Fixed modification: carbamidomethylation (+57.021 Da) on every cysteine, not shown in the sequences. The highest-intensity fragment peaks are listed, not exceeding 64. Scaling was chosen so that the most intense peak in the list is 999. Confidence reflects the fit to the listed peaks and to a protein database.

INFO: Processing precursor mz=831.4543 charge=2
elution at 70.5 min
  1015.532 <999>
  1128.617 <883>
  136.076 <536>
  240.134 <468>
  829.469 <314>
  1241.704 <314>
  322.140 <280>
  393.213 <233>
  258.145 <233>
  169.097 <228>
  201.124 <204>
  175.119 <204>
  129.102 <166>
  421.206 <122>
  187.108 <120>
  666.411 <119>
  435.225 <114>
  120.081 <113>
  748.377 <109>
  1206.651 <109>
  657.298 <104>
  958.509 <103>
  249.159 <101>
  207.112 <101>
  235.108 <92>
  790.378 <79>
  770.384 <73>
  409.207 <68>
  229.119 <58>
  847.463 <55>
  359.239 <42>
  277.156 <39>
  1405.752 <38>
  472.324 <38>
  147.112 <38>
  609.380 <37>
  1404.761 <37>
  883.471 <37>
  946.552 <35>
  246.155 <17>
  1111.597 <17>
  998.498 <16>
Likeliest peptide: VSAYILGEYGHLLAR (confidence 0.99)
Chemical formula: C77H120N20O21
Calculated monoisotopic mass: 1660.8937 Da
Precursor mass error: +0.2 ppm
Bonds covered: 13 of 14
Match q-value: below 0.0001
Measured neutral mass: 1660.894 Da
Ions assigned:
  175.12 y1 +R
  246.16 y2 +A
  359.24 y3 +L
  472.32 y4 +L
  609.38 y5 +H
  666.41 y6 +G
  829.47 y7 +Y
  958.51 y8 +E
  1015.53 y9 +G
  1128.62 y10 +L
  1241.70 y11 +I
  1404.76 y12 +Y
  187.11 b2 +VS
  258.15 b3 +A
  421.21 b4 +Y
  998.50 y9-NH3
  1111.60 y10-NH3
  169.10 b2-H2O
  240.13 b3-H2O
  393.21 a4
  207.11 int AY-CO
  235.11 int AY
  249.16 int YI-CO
  277.16 int YI
  322.14 int SAY
  435.23 int SAYI
  136.08 immonium Y
  1405.75 y12+i

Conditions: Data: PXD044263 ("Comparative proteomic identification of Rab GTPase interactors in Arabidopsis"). The sample was prepared from Arabidopsis thaliana. The sample: strain: Col-0; material: roots; treatment: naphthyl acetic acid; dose: 5 µM; time: 3 days after treatment (17 days growth); medium: 0.3x Murashige and Skoog, 1% sucrose, liquid; extract: anti-GFP co-immunoprecipitation of crosslinked microsomes. Proteolysis was carried out with trypsin. These spectra were measured on Q Exactive.